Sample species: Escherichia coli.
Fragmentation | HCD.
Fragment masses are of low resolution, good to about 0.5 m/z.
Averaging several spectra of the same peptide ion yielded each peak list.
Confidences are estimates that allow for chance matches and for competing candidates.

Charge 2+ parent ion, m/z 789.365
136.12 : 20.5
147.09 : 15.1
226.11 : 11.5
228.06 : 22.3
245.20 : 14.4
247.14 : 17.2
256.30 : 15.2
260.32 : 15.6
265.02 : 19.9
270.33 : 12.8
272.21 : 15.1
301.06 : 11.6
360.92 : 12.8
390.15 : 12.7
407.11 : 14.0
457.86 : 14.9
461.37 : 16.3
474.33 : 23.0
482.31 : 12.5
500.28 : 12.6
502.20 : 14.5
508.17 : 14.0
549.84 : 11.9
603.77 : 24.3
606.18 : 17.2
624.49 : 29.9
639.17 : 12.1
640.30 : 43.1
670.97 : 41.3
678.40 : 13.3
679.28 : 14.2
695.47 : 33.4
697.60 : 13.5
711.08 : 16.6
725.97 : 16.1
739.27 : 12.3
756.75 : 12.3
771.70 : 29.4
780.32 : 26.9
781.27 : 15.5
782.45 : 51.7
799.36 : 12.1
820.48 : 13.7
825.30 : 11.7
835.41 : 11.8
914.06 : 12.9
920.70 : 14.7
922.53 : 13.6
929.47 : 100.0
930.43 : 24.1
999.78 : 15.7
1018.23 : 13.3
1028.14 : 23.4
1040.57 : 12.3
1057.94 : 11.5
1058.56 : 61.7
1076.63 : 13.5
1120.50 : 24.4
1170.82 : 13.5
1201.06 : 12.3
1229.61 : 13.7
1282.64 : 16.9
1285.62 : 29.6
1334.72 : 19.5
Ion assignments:
y8 929.47
y9 1058.56
y7 782.45
y6 695.47
y5 624.49
y12 1285.62
precursor-H2O²⁺ 780.32
y8 M+1 930.43
immonium Y 136.12
a2 265.02
y4 461.37
b5-H2O 502.20
y2-NH3 245.20
b4 407.11
y6-NH3 678.40
y3 390.15
y9-H2O 1040.57
Proposed sequence: EYGGLEFSAYAQSR, confident
PTMs: none; Chemical formula: C70H100N18O24; Monoisotopic mass: 1576.7158 Da; Explained intensity: 39%; Cleavages seen: 9 of 13; Protein match: Acyl-coenzyme A dehydrogenase (fadE, Q47146); Location: 172-185; Protein's organism: Escherichia coli; Order not fixed by the main ion series: E1-Y2, Q12-R14